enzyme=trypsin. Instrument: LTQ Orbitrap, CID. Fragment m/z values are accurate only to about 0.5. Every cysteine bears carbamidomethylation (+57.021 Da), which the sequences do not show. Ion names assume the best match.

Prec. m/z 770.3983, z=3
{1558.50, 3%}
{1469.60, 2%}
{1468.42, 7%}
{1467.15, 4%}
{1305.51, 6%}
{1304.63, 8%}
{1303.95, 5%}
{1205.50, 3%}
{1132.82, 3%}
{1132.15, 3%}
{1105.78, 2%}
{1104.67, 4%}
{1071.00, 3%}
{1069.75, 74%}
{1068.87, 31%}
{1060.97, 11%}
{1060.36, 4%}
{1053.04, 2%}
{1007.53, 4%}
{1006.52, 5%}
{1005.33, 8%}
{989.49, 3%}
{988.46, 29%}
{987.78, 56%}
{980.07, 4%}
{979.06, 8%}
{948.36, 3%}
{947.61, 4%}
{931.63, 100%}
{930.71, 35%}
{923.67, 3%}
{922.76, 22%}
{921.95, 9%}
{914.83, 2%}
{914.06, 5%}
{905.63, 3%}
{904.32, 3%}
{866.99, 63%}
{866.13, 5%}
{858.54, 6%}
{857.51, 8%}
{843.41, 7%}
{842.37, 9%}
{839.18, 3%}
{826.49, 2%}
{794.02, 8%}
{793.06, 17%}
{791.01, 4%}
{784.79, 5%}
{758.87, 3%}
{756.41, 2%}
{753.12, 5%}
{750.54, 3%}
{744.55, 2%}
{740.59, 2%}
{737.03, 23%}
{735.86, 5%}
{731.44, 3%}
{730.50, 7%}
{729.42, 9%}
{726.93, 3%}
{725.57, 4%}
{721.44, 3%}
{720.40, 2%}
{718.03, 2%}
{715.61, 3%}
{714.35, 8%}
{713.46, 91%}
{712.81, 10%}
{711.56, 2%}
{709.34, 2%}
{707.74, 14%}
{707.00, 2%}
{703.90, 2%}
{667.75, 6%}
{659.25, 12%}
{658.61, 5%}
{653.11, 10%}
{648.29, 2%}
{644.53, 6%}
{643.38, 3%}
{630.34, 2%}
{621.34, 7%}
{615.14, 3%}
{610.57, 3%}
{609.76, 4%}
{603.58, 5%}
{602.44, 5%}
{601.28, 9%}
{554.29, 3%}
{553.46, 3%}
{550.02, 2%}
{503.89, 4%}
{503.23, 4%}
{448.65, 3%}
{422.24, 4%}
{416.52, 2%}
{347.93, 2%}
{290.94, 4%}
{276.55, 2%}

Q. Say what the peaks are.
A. 601.28 = y5, 729.42 = y6, 842.37 = y7, 609.76 = y10 2+, 735.86 = y12 2+, 793.06 = y13 2+, 930.71 = y15 2+, 987.78 = y16 2+, 1068.87 = y17 2+, 713.46 = y17 3+, 737.03 = y18 3+, 839.18 = b7, 1205.50 = b10, 1304.63 = b11, 988.46 = y8-NH3, 857.51 = y14-H2O 2+, 921.95 = y15-H2O 2+, 602.44 = y5 isotope, 989.49 = y8-NH3 isotope, 1305.51 = b11 isotope

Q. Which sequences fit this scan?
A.
- TAYIEFNHDNVYLQNAKLR: firm, 99%

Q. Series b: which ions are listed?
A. b7, b10 and b11.

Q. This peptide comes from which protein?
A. Peptide/nickel transport system substrate-binding protein/oligopeptide transport system substrate-binding protein (C8U37_10839, A0A2T5IKX0), residues 298 to 316.

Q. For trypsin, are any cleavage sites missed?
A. 1: after K17.

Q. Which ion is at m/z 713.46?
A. At m/z 713.46: y17 3+, corresponding to the last 17 residues (YIEFNHDNVYLQNAKLR), charge 3+.